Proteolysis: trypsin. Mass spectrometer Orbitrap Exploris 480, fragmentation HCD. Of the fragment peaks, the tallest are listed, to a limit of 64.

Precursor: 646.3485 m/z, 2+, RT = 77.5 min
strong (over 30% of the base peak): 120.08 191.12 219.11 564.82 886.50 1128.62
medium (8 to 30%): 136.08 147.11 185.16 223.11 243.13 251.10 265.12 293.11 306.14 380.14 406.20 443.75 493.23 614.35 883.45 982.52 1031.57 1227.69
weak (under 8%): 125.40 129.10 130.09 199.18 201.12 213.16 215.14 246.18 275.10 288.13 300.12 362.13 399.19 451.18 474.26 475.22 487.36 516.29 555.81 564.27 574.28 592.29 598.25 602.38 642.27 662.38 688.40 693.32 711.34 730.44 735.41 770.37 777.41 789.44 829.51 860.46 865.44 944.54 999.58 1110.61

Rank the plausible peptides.
EYLPTTIELGR
Match probability: 0.95
Alternative assignments: YELPTTIELGR (confidence 0.05)
These differ by one swap of neighbours.

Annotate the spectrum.
136.08  imm. Y
265.12  a2
275.10  b2-18
293.11  b2
406.20  b3
443.75  y8(2+)
474.26  y4
688.40  y6
789.44  y7
886.50  y8
999.58  y9
Likely also present: FASYELVPSDVQDKLVK, charge 3, m/z 646.68; its peaks: y1 147.11, b2 219.11, y2 246.18, b3 306.14, y4 487.36, b5 598.25, y5 602.38, b6 711.34, y6 730.44, y7 829.51, y8 944.54, y9 1031.57, y10 1128.62, y11 1227.69